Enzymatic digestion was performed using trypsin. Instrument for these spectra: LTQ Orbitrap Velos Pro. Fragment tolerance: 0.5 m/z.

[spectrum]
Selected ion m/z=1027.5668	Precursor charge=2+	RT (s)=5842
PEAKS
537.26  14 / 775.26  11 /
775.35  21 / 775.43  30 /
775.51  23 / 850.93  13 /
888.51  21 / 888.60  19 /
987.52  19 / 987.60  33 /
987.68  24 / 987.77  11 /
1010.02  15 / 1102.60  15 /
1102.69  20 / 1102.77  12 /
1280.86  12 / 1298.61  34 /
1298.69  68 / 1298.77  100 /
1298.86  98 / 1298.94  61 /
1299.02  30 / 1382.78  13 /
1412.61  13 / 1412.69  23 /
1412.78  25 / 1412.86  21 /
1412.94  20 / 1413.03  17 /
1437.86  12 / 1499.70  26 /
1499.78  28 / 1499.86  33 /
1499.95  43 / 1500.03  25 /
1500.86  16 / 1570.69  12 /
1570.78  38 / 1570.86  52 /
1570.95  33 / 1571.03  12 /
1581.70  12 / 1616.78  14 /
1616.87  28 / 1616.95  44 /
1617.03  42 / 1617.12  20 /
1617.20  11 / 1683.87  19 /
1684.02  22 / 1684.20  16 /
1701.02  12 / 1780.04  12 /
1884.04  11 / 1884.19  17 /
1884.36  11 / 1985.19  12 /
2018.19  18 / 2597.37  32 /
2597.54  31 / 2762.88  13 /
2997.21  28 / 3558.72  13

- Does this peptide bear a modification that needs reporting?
  No, nothing to report.

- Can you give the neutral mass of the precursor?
  It is 2053.119 Da, since (m/z − 1.00728) × 2 gives that value.

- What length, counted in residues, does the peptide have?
  Residues: 19.

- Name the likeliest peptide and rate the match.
  GITVIASNPVDVITHVYQK - confident

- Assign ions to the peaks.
  537.26  y4
775.43  y6
888.51  y7
987.60  y8
1102.69  y9
1280.86  y11-H2O
1298.77  y11
1412.78  y12
1499.95  y13
1570.86  y14
1616.95  b16
1684.02  y15
1780.04  b17
1884.19  y17

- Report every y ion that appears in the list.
  y4, y6, y7, y8, y9, y11, y12, y13, y14, y15 and y17.

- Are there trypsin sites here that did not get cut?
  No.